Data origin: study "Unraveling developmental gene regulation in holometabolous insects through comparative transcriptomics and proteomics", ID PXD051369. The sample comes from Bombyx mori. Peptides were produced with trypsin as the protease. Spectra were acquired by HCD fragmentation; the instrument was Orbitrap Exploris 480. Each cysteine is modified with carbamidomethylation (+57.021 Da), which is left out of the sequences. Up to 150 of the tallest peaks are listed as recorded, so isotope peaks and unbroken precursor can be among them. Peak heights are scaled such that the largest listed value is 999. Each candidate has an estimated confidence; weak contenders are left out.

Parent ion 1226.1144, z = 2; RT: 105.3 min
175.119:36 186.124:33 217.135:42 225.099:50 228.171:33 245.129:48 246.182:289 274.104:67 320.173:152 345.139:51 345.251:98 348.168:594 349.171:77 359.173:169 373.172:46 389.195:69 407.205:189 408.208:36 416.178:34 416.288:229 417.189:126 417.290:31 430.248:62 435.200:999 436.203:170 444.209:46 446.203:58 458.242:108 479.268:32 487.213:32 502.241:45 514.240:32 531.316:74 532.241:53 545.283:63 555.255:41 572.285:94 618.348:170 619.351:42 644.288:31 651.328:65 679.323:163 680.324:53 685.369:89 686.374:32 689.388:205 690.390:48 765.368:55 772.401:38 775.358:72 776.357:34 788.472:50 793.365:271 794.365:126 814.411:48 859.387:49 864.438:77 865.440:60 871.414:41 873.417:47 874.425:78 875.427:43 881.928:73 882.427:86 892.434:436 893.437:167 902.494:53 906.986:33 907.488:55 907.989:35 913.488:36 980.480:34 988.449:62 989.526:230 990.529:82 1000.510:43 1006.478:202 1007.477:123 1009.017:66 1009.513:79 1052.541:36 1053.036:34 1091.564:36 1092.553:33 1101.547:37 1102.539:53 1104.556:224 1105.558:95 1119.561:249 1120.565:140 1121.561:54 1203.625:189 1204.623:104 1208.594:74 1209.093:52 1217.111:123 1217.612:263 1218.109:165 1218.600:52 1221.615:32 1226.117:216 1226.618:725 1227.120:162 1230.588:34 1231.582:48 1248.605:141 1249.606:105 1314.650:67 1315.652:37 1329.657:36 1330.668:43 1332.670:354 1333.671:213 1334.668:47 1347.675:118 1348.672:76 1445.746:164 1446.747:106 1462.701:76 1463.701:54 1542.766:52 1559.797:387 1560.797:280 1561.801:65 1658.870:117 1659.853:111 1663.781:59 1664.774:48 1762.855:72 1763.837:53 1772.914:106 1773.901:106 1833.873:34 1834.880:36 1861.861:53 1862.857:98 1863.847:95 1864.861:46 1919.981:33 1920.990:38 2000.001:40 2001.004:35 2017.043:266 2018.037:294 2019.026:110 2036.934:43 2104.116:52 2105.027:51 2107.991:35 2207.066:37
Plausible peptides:
#1 LN[Ammonia-loss]HSPFNVNIEVDSNVASDAVVK | medium
Precursor neutral mass: 2450.214 Da
Assigned peaks: internal-PF-28 217.14, internal-HS 225.10, y2-18 228.17, internal-PF 245.13, y2 246.18, internal-ASD 274.10, a3 320.17, internal-ASDA 345.14, y3 345.25, b3 348.17, b3 13C 349.17, internal-PFN 359.17, internal-VASD 373.17, a4 407.21, a4 13C 408.21, internal-VDSN 416.18, y4 416.29, b4-18 417.19, y4 13C 417.29, b4 435.20, b4 13C 436.20, internal-SPFN 446.20, internal-PFNV 458.24, b5-18 514.24, y5 531.32, internal-PFNVN 572.29, y6 618.35, y6 13C 619.35, a6 651.33, b6 679.32, b6 13C 680.32, internal-PFNVNI 685.37, internal-PFNVNI 13C 686.37, y7 689.39, y7 13C 690.39, a7 765.37, b7 793.37, b7 13C 794.37, a8 864.44, a8 13C 865.44, b16-17^2 873.42, b8-18 874.43, b8-18 13C 875.43, b16^2 881.93, b16^2 13C 882.43, b8 892.43, b8 13C 893.44, y9 902.49, y10 989.53, y10 13C 990.53, y19-17^2 1000.51, b9 1006.48, b9 13C 1007.48, y19^2 1009.02, y19^2 13C 1009.51, y20^2 1052.54, y20^2 13C 1053.04, a10 1091.56, b10-18 1101.55, b10-17 1102.54, y11 1104.56, y11 13C 1105.56, b10 1119.56, b10 13C 1120.57, b10 13C2 1121.56, y12 1203.63, y12 13C 1204.62, prec-18^2 1217.11, prec-17^2 1217.61, prec-17^2 13C 1218.11, prec^2 1226.12, b11-18 1230.59, b11-17 1231.58, b11 1248.61, b11 13C 1249.61, y13-18 1314.65, y13-18 13C 1315.65, b12-18 1329.66, b12-18 13C 1330.67, y13 1332.67, y13 13C 1333.67, y13 13C2 1334.67, b12 1347.68, b12 13C 1348.67, y14 1445.75, y14 13C 1446.75, b13 1462.70, b13 13C 1463.70, y15-17 1542.77, y15 1559.80, y15 13C 1560.80, y15 13C2 1561.80, y16 1658.87, b15 1663.78, b15 13C 1664.77, b16 1762.86, y17 1772.91, b17 1833.87, b17 13C 1834.88, y18 1919.98, y18 13C 1920.99, y19-17 2000.00, y19-17 13C 2001.00, y19 2017.04, y19 13C 2018.04, y19 13C2 2019.03